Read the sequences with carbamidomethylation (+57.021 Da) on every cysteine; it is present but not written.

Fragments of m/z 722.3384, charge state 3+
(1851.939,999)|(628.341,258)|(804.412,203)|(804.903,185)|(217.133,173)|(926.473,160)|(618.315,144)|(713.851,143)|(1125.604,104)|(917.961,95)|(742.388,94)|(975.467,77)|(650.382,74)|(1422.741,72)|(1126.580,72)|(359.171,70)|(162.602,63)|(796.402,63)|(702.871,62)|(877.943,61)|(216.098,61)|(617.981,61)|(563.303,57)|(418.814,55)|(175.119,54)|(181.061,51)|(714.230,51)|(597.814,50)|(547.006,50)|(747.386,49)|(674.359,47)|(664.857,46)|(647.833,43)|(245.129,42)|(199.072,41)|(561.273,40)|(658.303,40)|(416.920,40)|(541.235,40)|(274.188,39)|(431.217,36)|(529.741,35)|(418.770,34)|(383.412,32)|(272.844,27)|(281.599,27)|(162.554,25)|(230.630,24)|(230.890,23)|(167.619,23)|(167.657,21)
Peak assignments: 175.119 is y1 +R, 274.188 is y2 +V, 628.341 is y5 +PQE, 742.388 is y6 +N, 1125.604 is y10, 563.303 is y10^2, 975.467 is y17^2, 216.098 is b2 +SQ, 597.814 is y11-H3PO4^2, 1422.741 is y13-H3PO4, 747.386 is y14-H3PO4^2, 804.412 is y15-H3PO4^2, 877.943 is y16-H3PO4^2, 1851.939 is y17-H3PO4, 926.473 is y17-H3PO4^2, 199.072 is b2-NH3, 217.133 is int. PF-CO, 245.129 is int. PF, 359.171 is int. PFN
Putative peptide: SQPFNAEVS[+79.9663]PASKNPQEVR - 99%
Modifications: phosphorylation on S9; Formula: C89H142N27O34P; Calculated mass: 2163.9950 Da; Precursor error: -0.8 ppm; Backbone bonds with an ion: 6 of 18; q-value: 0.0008; Neutral mass: 2163.993 Da

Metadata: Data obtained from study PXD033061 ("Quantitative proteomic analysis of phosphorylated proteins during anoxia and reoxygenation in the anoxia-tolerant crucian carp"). Source organism: Carassius carassius. Brain tissue lysed, acetone-precipitated, reduced, alkylated and trypsin-digested; phosphopeptides enriched on TiO2; nano-LC C18 50 cm, 180 min gradient; Q Exactive data-dependent top-10 HCD, label-free quantitation. Cleaved with trypsin. Acquisition instrument: Q Exactive.